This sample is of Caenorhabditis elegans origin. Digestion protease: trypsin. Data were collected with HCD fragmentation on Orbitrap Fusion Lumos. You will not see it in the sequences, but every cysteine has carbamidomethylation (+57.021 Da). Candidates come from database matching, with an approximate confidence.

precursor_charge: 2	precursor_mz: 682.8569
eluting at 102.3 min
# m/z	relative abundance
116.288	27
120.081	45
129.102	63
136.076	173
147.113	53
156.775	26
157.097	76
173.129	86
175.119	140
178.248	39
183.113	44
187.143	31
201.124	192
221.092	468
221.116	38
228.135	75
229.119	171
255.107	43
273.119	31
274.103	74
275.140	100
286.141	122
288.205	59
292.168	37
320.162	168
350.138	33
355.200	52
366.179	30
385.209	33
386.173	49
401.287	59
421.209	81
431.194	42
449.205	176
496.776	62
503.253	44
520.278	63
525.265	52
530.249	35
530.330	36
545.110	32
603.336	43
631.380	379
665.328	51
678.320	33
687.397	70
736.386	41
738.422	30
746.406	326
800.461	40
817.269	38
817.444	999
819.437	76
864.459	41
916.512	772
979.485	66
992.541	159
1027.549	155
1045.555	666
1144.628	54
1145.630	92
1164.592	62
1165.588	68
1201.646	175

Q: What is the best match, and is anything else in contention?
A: YGVEVADTEIIR
Confidence: confident, 99%
Lower-ranked matches: none in contention

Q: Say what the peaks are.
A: {"GV-CO internal": 129.102, "Imm-Y": 136.076, "GV internal": 157.097, "y1": 175.119, "VE-CO internal": 201.124, "b2": 221.092, "VE internal": 229.119, "GVE internal": 286.141, "y2": 288.205, "a3": 292.168, "b3": 320.162, "GVEV internal": 385.209, "y3": 401.287, "a4": 421.209, "b4-H2O": 431.194, "b4": 449.205, "y4": 530.330, "y5": 631.380, "y6": 746.406, "y7": 817.444, "y8": 916.512, "y9-H2O": 1027.549, "y9": 1045.555, "y10": 1144.628, "y11": 1201.646}

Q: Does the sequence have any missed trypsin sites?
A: Zero.

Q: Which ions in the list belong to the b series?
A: b2, b3 and b4.

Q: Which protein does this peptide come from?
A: ABC-type antigen peptide transporter (haf-4, Q9TZD9), residues 596 to 607.